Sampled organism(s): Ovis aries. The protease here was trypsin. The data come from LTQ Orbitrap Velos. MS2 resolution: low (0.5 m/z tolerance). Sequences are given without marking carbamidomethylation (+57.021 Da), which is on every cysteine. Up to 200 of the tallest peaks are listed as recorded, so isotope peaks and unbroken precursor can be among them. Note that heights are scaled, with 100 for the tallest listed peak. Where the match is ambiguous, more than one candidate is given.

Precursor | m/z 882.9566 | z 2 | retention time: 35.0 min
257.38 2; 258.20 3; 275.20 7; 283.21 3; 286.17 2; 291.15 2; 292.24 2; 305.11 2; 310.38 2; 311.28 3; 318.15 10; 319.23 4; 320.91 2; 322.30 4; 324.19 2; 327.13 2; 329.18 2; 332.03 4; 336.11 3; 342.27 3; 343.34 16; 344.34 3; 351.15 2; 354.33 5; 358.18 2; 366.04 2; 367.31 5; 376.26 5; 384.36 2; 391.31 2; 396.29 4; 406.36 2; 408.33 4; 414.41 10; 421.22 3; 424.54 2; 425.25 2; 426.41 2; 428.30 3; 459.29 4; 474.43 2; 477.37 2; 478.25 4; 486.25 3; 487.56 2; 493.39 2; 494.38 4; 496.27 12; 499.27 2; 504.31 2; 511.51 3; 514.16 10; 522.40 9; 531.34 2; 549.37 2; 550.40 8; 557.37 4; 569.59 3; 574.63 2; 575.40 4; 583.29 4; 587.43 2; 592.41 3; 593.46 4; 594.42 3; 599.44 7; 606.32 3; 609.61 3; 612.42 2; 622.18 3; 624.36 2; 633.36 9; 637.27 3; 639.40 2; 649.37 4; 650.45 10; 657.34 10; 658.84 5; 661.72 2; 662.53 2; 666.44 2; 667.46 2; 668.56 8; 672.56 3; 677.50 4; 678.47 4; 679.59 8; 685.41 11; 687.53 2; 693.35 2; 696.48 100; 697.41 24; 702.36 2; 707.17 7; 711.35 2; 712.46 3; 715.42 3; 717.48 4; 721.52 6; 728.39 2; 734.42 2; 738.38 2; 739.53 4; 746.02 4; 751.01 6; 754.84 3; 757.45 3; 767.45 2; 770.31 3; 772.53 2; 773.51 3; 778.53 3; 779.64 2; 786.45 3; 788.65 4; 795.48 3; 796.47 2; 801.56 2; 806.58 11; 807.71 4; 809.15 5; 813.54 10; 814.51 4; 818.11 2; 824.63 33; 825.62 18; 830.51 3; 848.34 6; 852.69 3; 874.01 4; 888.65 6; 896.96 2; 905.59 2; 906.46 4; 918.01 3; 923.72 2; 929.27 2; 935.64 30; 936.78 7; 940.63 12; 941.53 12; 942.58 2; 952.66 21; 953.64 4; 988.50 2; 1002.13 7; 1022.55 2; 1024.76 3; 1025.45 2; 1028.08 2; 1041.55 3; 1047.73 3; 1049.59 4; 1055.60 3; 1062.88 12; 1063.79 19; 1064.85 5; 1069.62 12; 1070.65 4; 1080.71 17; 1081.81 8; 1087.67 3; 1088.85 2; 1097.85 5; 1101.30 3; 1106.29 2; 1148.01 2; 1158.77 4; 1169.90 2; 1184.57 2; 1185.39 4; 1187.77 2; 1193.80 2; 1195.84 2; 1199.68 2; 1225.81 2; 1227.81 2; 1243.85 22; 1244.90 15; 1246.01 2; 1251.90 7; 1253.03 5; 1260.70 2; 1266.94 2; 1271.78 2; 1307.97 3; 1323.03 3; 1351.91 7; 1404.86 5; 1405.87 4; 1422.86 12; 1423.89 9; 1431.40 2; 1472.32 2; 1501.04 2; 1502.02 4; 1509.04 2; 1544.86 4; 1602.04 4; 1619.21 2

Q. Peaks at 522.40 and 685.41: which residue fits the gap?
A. The two peaks differ by 163.01; this matches tyrosine (Y), residue mass 163.06.

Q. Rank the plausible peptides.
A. YTAWYQQKPGQAPVK
ID confidence: almost certain, 99%
Alternatives: n/a

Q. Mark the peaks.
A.
b3-H2O: 318.15
y3: 343.34
y4: 414.41
a4: 494.38
b4-H2O: 504.31
b4: 522.40
y6: 599.44
a5: 657.34
b5: 685.41
y7: 696.48
y7 M+1: 697.41
b6-H2O: 795.48
y8-H2O: 806.58
y8-H2O M+1: 807.71
b6: 813.54
b6 M+1: 814.51
y8: 824.63
y8 M+1: 825.62
y9-NH3: 935.64
y9-NH3 M+1: 936.78
b7: 941.53
b7 M+1: 942.58
y9: 952.66
y9 M+1: 953.64
y10-NH3: 1063.79
y10-NH3 M+1: 1064.85
b8: 1069.62
b8 M+1: 1070.65
y10: 1080.71
y10 M+1: 1081.81
y11: 1243.85
y11 M+1: 1244.90
b12-H2O: 1404.86
b12-H2O M+1: 1405.87
b12: 1422.86
b12 M+1: 1423.89

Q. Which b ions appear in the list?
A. b4, b5, b6, b7, b8 and b12.